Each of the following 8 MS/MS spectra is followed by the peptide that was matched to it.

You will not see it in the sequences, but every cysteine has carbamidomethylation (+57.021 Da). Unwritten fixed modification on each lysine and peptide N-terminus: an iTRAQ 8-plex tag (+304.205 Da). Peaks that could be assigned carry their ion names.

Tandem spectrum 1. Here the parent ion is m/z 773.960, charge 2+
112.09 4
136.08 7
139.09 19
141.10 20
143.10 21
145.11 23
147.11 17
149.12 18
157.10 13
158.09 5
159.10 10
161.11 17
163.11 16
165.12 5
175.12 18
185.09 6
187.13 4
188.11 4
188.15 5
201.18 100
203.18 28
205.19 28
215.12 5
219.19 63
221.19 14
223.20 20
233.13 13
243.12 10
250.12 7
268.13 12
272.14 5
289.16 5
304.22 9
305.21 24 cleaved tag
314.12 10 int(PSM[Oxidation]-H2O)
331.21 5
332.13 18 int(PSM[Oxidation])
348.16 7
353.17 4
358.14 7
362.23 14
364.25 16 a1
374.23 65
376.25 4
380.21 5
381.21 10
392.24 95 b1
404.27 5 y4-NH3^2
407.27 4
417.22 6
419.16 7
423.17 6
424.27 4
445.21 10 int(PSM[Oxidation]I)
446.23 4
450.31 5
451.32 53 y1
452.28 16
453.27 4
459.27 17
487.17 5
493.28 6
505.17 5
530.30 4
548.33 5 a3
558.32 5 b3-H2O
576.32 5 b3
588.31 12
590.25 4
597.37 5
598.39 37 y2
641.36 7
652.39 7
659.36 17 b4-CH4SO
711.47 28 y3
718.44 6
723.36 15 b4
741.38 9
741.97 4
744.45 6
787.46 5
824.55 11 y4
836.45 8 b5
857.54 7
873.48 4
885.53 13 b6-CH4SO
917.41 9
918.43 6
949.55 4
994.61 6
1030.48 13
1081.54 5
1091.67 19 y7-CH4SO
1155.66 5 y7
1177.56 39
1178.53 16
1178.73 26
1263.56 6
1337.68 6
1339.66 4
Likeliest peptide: SPSM[Oxidation]ILFK, 0.99
Chemical formula: C57[13C]14H119N15[15N]2O18S
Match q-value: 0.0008
Protein: Thioredoxin domain-containing protein (PTTT1_LOCUS3362, A0A8J9WZQ0)
Position in protein: 108-115
Residues the ladder does not order: P2-S3

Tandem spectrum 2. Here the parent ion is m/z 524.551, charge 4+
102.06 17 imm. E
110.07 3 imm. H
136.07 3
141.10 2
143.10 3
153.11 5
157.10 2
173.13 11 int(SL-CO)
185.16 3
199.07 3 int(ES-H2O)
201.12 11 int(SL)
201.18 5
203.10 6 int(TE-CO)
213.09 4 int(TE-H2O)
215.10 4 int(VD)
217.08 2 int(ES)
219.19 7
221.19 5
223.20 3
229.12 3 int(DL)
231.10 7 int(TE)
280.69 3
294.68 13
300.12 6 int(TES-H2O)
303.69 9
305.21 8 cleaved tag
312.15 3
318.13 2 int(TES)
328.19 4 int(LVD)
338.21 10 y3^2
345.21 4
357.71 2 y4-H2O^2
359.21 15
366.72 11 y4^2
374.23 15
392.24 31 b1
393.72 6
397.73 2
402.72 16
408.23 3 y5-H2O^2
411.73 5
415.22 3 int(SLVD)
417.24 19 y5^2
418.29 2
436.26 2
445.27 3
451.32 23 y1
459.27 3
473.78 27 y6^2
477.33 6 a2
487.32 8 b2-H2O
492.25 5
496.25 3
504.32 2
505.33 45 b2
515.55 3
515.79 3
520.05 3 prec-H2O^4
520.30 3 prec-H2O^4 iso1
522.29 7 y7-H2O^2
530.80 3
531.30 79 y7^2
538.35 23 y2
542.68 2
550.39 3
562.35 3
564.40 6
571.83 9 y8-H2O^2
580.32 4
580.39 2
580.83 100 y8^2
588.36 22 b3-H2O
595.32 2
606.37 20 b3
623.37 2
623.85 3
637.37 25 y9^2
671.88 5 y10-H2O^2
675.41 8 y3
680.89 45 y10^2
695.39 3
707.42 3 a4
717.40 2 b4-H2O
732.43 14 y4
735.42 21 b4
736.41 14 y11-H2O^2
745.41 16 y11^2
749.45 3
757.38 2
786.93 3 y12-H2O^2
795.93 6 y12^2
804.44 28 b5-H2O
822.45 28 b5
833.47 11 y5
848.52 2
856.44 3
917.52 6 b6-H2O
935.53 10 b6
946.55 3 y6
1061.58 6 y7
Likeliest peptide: SLTESLVDLTGHSK, 0.99
Chemical formula: C77[13C]14H155N23[15N]2O30
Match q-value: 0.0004
Protein: Coronin (PTTT1_LOCUS38419, A0A8J9SC02)
Position in protein: 107-120
Residues the ladder does not order: none

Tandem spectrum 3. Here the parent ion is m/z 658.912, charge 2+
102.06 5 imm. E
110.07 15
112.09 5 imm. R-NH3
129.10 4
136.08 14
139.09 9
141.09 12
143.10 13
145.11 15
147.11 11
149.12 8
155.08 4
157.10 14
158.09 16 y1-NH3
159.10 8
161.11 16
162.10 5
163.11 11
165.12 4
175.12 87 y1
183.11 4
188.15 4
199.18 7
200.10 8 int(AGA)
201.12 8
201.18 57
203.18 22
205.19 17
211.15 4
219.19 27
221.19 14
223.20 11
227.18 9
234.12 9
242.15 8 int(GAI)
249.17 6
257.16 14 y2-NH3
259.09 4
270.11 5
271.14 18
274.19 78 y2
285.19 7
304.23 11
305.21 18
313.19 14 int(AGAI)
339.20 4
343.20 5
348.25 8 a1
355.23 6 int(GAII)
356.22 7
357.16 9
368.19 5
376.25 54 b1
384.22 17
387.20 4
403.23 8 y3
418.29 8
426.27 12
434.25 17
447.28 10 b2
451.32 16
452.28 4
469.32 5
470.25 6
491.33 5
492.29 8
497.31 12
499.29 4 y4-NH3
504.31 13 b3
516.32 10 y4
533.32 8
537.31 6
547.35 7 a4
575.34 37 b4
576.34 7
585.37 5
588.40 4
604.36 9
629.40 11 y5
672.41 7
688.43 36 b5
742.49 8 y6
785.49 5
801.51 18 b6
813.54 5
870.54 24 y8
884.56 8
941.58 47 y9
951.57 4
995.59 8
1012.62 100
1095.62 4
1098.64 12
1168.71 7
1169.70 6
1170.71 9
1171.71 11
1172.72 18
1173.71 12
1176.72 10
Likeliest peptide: AAGAIIIEVR, 0.99
Chemical formula: C52[13C]7H105N16[15N]O16
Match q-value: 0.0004
Residues the ladder does not order: none

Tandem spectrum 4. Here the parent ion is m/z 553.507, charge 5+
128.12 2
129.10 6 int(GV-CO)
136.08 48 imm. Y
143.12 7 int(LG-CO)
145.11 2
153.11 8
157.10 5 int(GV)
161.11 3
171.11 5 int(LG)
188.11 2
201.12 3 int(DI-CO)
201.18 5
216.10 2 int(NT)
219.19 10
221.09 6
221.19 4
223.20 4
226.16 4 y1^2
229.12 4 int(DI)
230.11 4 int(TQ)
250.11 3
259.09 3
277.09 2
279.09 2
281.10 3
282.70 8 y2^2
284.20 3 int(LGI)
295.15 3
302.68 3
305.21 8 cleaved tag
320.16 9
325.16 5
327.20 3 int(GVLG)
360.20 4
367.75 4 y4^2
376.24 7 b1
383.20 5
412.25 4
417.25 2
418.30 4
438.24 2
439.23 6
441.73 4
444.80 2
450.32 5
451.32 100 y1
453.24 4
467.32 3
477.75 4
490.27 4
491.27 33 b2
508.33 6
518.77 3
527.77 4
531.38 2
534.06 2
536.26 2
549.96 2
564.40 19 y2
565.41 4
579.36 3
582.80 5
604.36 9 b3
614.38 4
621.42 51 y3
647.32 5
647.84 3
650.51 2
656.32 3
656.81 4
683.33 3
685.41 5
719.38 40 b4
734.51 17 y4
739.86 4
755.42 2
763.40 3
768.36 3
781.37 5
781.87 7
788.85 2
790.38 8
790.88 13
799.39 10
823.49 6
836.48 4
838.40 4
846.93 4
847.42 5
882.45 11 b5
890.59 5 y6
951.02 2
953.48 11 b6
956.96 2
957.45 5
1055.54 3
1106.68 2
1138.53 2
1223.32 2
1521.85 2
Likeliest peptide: ADIDYATQEANTIYGVLGIK, 0.99
Chemical formula: C110[13C]14H199N29[15N]2O39
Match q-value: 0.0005
Protein: Small ribosomal subunit protein uS3c (rps3, A0T0I5)
Position in protein: 184-203
Residues the ladder does not order: T7-Y14, G15-V16

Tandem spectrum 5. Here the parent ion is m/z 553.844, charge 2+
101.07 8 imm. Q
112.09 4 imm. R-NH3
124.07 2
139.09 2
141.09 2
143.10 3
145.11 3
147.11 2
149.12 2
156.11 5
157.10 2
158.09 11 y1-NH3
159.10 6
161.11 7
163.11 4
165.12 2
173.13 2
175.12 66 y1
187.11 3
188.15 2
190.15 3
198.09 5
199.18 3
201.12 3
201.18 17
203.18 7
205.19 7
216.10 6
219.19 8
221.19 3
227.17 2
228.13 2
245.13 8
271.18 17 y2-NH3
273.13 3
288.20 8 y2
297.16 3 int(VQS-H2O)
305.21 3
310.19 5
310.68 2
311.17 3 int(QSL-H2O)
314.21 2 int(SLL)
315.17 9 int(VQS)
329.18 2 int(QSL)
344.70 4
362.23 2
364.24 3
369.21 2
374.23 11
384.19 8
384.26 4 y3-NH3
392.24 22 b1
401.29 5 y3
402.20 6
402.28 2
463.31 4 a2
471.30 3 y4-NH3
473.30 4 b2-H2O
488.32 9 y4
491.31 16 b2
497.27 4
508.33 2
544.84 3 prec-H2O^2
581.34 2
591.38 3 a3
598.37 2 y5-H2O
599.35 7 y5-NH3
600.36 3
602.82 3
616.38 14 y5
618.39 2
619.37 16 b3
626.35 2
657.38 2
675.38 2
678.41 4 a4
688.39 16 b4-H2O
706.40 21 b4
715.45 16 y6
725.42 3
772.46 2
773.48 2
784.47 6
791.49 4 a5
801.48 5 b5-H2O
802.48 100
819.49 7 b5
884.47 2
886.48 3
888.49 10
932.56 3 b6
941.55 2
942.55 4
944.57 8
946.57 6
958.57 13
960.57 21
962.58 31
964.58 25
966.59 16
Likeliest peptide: SVQSLLR, 0.99
Chemical formula: C41[13C]7H87N14[15N]O14
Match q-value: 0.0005
Protein: Uncharacterized protein (PHATRDRAFT_38124, B7G505)
Position in protein: 161-167
Residues the ladder does not order: none

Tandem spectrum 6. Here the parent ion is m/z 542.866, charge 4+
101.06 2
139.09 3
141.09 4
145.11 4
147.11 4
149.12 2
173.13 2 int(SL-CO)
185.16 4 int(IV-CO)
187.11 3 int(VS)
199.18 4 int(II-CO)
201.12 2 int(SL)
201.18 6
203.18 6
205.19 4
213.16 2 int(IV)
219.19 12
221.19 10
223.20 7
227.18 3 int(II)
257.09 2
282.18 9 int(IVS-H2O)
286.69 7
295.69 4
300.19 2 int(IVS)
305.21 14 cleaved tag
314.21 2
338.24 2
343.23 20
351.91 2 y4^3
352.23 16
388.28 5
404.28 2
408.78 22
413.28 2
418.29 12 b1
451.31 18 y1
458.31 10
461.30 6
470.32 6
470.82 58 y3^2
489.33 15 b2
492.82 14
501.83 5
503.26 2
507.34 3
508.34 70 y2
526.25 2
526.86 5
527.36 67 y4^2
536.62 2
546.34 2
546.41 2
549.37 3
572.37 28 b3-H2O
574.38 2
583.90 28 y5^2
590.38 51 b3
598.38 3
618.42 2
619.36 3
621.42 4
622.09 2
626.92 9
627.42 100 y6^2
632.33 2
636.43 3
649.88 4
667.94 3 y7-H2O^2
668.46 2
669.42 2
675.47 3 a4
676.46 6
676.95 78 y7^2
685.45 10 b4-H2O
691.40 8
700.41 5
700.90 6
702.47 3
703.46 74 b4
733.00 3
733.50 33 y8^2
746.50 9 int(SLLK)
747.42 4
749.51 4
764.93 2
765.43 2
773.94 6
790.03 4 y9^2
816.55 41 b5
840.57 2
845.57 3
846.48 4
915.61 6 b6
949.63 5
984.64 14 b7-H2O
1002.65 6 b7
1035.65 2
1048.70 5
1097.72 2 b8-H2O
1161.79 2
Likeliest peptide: LATIIVSLLKGK, 0.99
Chemical formula: C80[13C]21H182N23[15N]3O24
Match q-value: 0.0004
Protein: Large ribosomal subunit protein uL13c (rpl13, A0A6B9XR19)
Position in protein: 32-43
Residues the ladder does not order: none

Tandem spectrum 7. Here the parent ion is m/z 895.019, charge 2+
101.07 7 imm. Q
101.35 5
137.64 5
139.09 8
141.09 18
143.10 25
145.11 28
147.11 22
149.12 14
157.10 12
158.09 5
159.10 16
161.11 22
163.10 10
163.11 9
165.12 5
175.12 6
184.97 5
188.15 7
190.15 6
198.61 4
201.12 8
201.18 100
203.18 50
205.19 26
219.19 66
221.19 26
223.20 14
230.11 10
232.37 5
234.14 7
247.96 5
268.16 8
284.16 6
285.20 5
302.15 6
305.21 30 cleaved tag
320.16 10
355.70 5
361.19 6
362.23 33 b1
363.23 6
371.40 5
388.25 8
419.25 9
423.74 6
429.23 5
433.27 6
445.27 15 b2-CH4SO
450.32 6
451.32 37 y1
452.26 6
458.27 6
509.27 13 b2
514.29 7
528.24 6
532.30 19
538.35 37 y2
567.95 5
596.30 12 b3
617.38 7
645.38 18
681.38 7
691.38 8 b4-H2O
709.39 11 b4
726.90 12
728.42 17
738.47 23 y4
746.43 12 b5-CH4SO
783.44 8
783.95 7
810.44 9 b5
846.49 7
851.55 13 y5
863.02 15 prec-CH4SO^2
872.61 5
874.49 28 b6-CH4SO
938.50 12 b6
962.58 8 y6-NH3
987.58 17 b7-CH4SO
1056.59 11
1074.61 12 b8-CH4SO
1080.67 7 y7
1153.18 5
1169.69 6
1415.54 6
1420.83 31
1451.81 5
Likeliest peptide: GM[Oxidation]SLTQLSLSK, 0.99
Chemical formula: C63[13C]14H137N19[15N]2O24S
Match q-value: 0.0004
Protein: Gelosin/severin like protein (GEL3, B7FUJ2)
Position in protein: 172-182
Residues the ladder does not order: S8-L9

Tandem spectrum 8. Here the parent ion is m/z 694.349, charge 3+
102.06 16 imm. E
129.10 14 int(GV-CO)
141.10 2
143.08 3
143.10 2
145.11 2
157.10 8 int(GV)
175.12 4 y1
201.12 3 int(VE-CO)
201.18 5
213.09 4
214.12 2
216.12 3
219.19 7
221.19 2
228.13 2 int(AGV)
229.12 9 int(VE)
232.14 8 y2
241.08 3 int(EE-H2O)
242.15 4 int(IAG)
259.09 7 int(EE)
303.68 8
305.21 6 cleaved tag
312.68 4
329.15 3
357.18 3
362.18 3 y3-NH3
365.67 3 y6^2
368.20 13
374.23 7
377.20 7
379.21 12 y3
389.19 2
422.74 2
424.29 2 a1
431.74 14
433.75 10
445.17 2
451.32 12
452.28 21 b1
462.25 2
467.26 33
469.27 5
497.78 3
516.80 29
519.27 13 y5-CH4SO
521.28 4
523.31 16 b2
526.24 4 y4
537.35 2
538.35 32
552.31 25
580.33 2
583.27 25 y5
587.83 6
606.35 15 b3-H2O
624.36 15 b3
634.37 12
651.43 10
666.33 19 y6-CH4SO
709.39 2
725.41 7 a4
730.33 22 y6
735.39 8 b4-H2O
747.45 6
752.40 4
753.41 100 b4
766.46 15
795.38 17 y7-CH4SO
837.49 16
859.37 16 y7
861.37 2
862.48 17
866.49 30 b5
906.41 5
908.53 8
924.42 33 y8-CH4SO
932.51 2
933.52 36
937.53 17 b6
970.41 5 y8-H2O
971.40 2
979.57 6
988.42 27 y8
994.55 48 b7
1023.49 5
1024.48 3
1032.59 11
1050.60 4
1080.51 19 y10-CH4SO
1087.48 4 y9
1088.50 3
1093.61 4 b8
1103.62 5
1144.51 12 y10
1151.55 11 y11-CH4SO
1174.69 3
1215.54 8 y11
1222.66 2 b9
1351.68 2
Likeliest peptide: FATEIAGVEEFGM[Oxidation]FGR, 0.99
Chemical formula: C87[13C]7H141N22[15N]O28S
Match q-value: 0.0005
Protein: Complex I-75kD (nad11-a, F1DGQ2)
Position in protein: 152-167
Residues the ladder does not order: none

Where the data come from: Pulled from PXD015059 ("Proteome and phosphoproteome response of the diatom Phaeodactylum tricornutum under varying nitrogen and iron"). Taxon: Phaeodactylum tricornutum. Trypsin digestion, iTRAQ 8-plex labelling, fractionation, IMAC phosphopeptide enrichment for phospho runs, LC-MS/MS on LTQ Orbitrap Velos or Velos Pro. The protein sample was treated with trypsin for digestion. Measured on LTQ Orbitrap Velos.